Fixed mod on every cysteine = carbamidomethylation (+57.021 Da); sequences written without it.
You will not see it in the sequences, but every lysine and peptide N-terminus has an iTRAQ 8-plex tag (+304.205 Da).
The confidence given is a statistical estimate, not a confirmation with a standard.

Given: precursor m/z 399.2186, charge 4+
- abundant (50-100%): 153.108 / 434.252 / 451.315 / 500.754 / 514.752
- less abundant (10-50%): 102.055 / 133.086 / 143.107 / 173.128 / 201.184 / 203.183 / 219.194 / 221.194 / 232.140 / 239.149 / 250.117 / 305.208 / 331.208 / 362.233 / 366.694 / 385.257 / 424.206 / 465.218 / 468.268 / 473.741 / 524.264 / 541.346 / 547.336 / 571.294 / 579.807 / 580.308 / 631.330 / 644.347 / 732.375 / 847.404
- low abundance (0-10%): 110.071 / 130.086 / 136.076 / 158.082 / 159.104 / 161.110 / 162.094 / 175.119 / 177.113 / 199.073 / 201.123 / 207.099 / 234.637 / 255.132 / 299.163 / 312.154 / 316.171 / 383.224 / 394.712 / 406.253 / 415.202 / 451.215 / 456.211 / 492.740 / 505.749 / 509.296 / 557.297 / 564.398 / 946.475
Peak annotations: 175.119 y1, 232.140 y2, 331.208 y3, 468.268 y4, 234.637 y4(2+), 631.330 y5, 316.171 y5(2+), 732.375 y6, 366.694 y6(2+), 847.404 y7, 424.206 y7(2+), 946.475 y8, 473.741 y8(2+), 524.264 y9(2+), 434.252 b1, 547.336 b2, 415.202 y7-H2O(2+), 394.712 parent-H2O(4+), 102.055 immonium E, 110.071 immonium H, 136.076 immonium Y
Matches:
1. ELTVDTYHVGR: high
PTMs: only the fixed ones
Monoisotopic mass: 1592.8465 Da
Cleavages seen: 10 of 10
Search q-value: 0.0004
Source protein: Protein heat shock protein (HSP70G, B7GCE9)
Location: 655-665
Observed mass: 1592.845 Da
Residues whose order the peaks leave open: none

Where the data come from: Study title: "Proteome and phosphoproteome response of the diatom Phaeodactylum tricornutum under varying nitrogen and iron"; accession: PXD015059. Species sampled: Phaeodactylum tricornutum. The diatom Phaeodactylum tricornutum was grown under varying iron levels over a diel cycle, or under short-term nitrogen changes with different nitrogen sources. The proteome and phosphoproteome were profiled with iTRAQ labelling to find phosphorylation changes tied to nutrient status. Sample details: material: cells. The digest was prepared with trypsin. These spectra were measured on LTQ Orbitrap Velos.